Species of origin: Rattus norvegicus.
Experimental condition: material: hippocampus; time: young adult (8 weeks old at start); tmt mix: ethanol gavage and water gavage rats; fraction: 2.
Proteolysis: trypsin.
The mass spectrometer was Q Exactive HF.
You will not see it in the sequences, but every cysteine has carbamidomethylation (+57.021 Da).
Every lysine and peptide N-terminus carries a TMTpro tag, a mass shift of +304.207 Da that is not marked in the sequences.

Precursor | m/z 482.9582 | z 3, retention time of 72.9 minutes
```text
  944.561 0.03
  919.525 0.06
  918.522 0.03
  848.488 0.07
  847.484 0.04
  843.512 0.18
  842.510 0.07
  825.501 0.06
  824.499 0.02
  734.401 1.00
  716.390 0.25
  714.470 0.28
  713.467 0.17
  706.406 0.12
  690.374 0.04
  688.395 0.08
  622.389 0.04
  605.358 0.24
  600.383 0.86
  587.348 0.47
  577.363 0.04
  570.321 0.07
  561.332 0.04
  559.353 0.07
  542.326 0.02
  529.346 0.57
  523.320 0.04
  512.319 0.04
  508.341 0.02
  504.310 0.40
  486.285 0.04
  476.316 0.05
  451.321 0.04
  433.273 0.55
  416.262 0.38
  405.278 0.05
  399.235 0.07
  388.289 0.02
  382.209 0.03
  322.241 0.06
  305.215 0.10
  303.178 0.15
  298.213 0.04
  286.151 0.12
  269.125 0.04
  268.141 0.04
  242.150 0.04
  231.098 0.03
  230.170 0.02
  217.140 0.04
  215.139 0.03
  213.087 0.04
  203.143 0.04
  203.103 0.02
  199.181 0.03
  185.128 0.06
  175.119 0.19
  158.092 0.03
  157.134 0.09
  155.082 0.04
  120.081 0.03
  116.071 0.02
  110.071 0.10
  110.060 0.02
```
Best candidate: QATELALLQR
Posterior probability: 0.99
Theoretical neutral mass: 1445.8527 Da; Mass error: +0.1 ppm; Cleavages seen: 9 of 9; Protein match: Rho guanine nucleotide exchange factor 2 (Arhgef2, Q5FVC2); Order not fixed by the main ion series: none
Assigned peaks:
```text
  944.561 0.03 "unknown"
  919.525 0.06 "unknown"
  918.522 0.03 "b6"
  848.488 0.07 "unknown"
  847.484 0.04 "b5"
  843.512 0.18 "unknown"
  842.510 0.07 "y7"
  825.501 0.06 "unknown"
  824.499 0.02 "y7-H2O"
  734.401 1.00 "b4"
  716.390 0.25 "b4-H2O"
  714.470 0.28 "unknown"
  713.467 0.17 "y6"
  706.406 0.12 "a4"
  690.374 0.04 "unknown"
  688.395 0.08 "unknown"
  622.389 0.04 "unknown"
  605.358 0.24 "b3"
  600.383 0.86 "y5"
  587.348 0.47 "b3-H2O"
  577.363 0.04 "a3"
  570.321 0.07 "unknown"
  561.332 0.04 "unknown"
  559.353 0.07 "unknown"
  542.326 0.02 "unknown"
  529.346 0.57 "y4"
  523.320 0.04 "unknown"
  512.319 0.04 "y4-NH3"
  508.341 0.02 "unknown"
  504.310 0.40 "b2"
  486.285 0.04 "unknown"
  476.316 0.05 "a2"
  451.321 0.04 "unknown"
  433.273 0.55 "b1"
  416.262 0.38 "y3"
  405.278 0.05 "a1"
  399.235 0.07 "y3-NH3"
  388.289 0.02 "unknown"
  382.209 0.03 "unknown"
  322.241 0.06 "unknown"
  305.215 0.10 "cleaved tag"
  303.178 0.15 "y2"
  298.213 0.04 "int. LAL"
  286.151 0.12 "y2-NH3"
  269.125 0.04 "unknown"
  268.141 0.04 "unknown"
  242.150 0.04 "int. LQ"
  231.098 0.03 "int. TE"
  230.170 0.02 "unknown"
  217.140 0.04 "unknown"
  215.139 0.03 "unknown"
  213.087 0.04 "int. TE-H2O"
  203.143 0.04 "unknown"
  203.103 0.02 "int. TE-CO"
  199.181 0.03 "unknown"
  185.128 0.06 "int. LA"
  175.119 0.19 "y1"
  158.092 0.03 "y1-NH3"
  157.134 0.09 "int. LA-CO"
  155.082 0.04 "unknown"
  120.081 0.03 "unknown"
  116.071 0.02 "unknown"
  110.071 0.10 "unknown"
  110.060 0.02 "unknown"
```